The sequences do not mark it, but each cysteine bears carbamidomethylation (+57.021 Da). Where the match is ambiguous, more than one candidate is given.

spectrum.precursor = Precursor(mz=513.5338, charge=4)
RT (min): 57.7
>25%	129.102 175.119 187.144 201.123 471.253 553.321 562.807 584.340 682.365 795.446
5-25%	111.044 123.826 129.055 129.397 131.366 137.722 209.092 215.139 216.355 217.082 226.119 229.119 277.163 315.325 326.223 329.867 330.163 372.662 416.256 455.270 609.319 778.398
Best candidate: NKLDLETLTDILEHQIR - 99%
PTMs: none
Elemental formula: C89H151N25O30
Cleavages seen: 7 of 16
Protein: Arylamine N-acetyltransferase 2 (NAT2, P11245)
Protein's organism: Homo sapiens
Interpreted peaks:
175.119 y1
187.144 int(TL-CO)
201.123 int(LD-CO)
215.139 int(TL)
217.082 int(TD)
226.119 b2-NH3
229.119 int(LD)
277.163 y4^2
330.163 int(LTD)
471.253 b4
553.321 y4
562.807 y9^2
584.340 b5
682.365 y5
795.446 y6

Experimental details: The sample is from Homo sapiens. enzyme=trypsin. The experiment used HCD for fragmentation.